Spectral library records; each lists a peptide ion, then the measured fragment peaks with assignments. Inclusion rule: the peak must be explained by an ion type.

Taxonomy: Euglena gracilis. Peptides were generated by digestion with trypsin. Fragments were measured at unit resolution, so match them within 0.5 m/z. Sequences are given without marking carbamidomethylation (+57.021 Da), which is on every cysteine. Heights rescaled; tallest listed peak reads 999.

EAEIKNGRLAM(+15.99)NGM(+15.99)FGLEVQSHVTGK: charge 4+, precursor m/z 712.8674
305.15 171 y3
404.23 161 y4
516.57 334 b14 3+
541.28 367 y5
577.79 211 y11 2+
628.32 600 y6
629.32 211 y6 isotope
700.86 209 b13 2+
708.60 410 parent-H2O 4+
756.38 777 y7
774.38 605 b14 2+
855.46 999 y8
856.46 384 y8 isotope
876.41 175 b16 2+
932.96 524 b17 2+
984.50 614 y9
997.48 362 b18 2+
1154.56 187 y11
Estimated confidence: probable, 90%

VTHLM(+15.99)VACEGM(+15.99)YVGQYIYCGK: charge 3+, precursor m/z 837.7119
364.14 256 y3
527.20 198 y4
557.73 117 b10 2+
631.25 360 b11 2+
640.29 272 y5
699.28 109 y11 2+
712.79 407 b12 2+
727.80 145 y12 2+
762.32 255 b13 2+
768.39 183 b7
792.82 102 y13 2+
803.34 99 y6
854.87 117 b15 2+
931.43 144 y7
988.44 999 y8
Estimated confidence: secure, 99%

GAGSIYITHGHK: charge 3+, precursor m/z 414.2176
284.14 97 y2
341.16 120 y3
460.21 207 y4-H2O
478.23 342 y4
547.76 258 b11 2+ or y10-H2O 2+
556.77 630 y10 2+
561.26 271 y5-H2O
579.28 783 y5
592.29 110 y11 2+
692.36 839 y6
855.43 999 y7
856.43 323 y7 isotope
968.53 115 y8
Estimated confidence: secure, 99%